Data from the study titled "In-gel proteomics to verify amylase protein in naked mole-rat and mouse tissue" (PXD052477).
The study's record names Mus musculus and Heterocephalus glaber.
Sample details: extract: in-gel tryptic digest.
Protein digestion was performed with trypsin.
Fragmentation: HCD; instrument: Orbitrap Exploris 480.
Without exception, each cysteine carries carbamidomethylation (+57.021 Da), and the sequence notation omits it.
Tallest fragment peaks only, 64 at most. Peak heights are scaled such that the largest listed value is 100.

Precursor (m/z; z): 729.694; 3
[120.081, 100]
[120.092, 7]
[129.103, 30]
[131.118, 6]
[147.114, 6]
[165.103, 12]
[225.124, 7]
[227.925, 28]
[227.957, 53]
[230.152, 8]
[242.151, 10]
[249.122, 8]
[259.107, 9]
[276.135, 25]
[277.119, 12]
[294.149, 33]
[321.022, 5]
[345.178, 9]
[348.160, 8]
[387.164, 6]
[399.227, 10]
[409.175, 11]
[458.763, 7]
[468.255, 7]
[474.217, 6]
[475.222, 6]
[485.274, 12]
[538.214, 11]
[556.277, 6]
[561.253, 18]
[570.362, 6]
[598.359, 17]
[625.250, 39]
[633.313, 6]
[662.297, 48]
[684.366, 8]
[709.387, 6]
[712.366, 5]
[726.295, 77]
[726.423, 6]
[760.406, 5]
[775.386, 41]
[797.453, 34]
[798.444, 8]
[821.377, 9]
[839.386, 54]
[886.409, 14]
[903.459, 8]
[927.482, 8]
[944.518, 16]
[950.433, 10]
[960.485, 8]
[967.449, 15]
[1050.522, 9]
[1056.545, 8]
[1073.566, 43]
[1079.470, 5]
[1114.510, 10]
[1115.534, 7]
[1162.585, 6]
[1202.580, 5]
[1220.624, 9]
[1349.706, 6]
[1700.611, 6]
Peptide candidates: {"IKENIQAFEFQLTSEDM(ox)K": 0.99}
Share of listed intensity explained: 72% | Backbone bonds with an ion: 14 of 17 | Neutral mass: 2186.060 Da | Residues the ladder does not order: I1-N4
Ion assignments: {"immonium F": 120.081, "y6+": 726.295, "y7+": 839.386, "y6-CH4SO+": 662.297, "b9+": 1073.566, "y7-CH4SO+": 775.386, "y5+": 625.250, "b7+": 797.453, "y2+": 294.149, "y1-H2O+": 129.103, "internal FQ": 276.135, "y5-CH4SO+": 561.253, "b5+": 598.359, "b8+": 944.518, "y8+": 967.449, "b4+": 485.274, "y2-NH3+": 277.119, "y3+": 409.175, "y4+": 538.214, "internal IQ": 242.151, "y9+": 1114.510, "b7++": 399.227, "y7-H2O+": 821.377, "y3-CH4SO+": 345.178, "b10+": 1220.624, "b8-NH3+": 927.482, "y2-CH4SO+": 230.152, "b9-NH3+": 1056.545, "a5+": 570.362, "y8-H2O++": 475.222, "b6-NH3+": 709.387, "b6+": 726.423, "y4-CH4SO+": 474.217, "y1+": 147.114}